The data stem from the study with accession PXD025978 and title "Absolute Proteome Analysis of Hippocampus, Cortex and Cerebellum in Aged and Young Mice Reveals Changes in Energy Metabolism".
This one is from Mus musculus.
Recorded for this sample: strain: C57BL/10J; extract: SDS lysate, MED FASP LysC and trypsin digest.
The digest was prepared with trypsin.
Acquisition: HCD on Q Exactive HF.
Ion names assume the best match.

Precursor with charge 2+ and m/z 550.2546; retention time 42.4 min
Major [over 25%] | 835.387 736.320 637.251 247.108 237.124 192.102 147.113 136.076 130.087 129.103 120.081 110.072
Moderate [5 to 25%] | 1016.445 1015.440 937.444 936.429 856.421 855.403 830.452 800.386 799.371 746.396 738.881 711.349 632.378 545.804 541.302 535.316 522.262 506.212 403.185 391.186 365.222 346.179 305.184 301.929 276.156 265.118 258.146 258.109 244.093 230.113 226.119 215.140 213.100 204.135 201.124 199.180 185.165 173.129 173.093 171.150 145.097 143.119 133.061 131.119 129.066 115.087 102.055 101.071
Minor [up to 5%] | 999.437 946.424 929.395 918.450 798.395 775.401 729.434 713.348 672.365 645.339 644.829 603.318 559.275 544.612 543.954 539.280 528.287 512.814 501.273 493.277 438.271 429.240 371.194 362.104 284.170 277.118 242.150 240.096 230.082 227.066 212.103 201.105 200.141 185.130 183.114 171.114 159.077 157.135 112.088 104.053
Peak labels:
imm(Y): 136.076
y1-18: 129.103
y1: 147.113
y6: 736.320
y7: 835.387
a2: 237.124
y5: 637.251
y1-17: 130.087
b2-18: 247.108
y8: 936.429
b2: 265.118
y2: 276.156
imm(E): 102.055
b3-18: 346.179
int(TV-28): 173.129
y4: 506.212
y2-18: 258.146
int(TV): 201.124
y3: 391.186
int(TV-18): 183.114
imm(M): 104.053
int(MDD): 362.104
ID: YTVVMDDEK (99%)
Chemical formula: C47H74N10O18S
Monoisotopic mass: 1098.4903 Da
Mass error: +3.9 ppm
Matched intensity: 50%
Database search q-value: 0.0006